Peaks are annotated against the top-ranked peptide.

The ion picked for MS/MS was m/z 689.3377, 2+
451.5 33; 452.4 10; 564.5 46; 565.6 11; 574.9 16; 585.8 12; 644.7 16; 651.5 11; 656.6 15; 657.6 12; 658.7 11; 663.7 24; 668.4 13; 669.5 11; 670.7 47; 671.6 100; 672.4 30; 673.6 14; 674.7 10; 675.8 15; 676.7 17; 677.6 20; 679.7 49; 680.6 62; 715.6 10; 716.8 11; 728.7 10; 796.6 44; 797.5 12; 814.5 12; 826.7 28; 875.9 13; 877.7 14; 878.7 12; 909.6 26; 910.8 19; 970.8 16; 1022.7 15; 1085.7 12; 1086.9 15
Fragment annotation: y3 (451.5), y4 (564.5), y5 (663.7), y6 (826.7), y8 (970.8), y9 (1085.7), b6 (715.6), b7 (814.5), b7-H2O (796.6), b8-H2O (909.6), b9-H2O (1022.7), precursor-H2O^2+ (680.6), y3 M+1 (452.4), y4 M+1 (565.6), b7-H2O M+1 (797.5), b8-H2O M+1 (910.8)
ID: EYDGSYVILYR
Conf.: 0.99
Other candidates: n/a
PTMs: none
Calculated mass: 1376.6612 Da
Intensity explained: 43%
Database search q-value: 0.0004
Order not fixed by the main ion series: E1-Y2, G4-S5, L9-R11

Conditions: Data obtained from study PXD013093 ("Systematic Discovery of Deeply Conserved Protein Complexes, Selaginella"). This sample is of Selaginella moellendorffii origin. Conditions of this sample: run type: fraction series; material: green tissue; extract: native protein extract, size exclusion chromatography; fraction: SEC fraction 03. The enzyme used for digestion was trypsin. MS instrument: Orbitrap Fusion Lumos. Fragment masses are of low resolution, good to about 0.5 m/z.